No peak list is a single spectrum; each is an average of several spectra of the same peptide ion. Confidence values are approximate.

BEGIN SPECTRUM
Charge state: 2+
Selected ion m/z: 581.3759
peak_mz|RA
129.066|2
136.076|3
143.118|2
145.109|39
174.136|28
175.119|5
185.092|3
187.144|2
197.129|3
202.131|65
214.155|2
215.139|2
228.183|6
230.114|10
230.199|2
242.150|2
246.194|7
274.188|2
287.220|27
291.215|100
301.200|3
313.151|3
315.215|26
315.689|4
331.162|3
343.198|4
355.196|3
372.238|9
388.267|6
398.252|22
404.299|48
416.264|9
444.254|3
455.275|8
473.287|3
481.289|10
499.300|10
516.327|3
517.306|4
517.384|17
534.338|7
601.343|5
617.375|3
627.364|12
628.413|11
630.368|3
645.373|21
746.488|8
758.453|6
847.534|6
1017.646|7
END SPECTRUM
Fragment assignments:
291.22: y1 +K[+144.1021]
404.30: y2 +L
517.38: y3 +L
746.49: y5 +TQ
847.53: y6 +T
202.13: b1 +[+144.1021]-G
315.22: b2 +L
416.26: b3 +T
517.31: b4 +T
645.37: b5 +Q
758.45: b6 +L
274.19: y1-NH3
628.41: y4-NH3
398.25: b3-H2O
499.30: b4-H2O
627.36: b5-H2O
174.14: a1
287.22: a2
388.27: a3
617.38: a5
187.14: int LT-CO
197.13: int LT-H2O
214.16: int QL-CO
215.14: int LT
230.11: int TQ
242.15: int QL
313.15: int TTQ-H2O
331.16: int TTQ
343.20: int TQL
145.11: cleaved tag
Suggested sequence: [+144.1021]-GLTTQLLK[+144.1021]
Posterior probability: 99%
Modifications: an iTRAQ 4-plex tag on the N-terminus and an iTRAQ 4-plex tag on K8
Molecular formula: C47[13C]6H96N12[15N]2O14
Calculated monoisotopic mass: 1160.7372 Da
Explained intensity: 84%
Protein: Large ribosomal subunit protein bL17c (RPL17, Q9M385)
Species: Arabidopsis thaliana
Order not shown by the fragments: none

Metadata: The sample derives from Arabidopsis thaliana. Precursors were fragmented using HCD.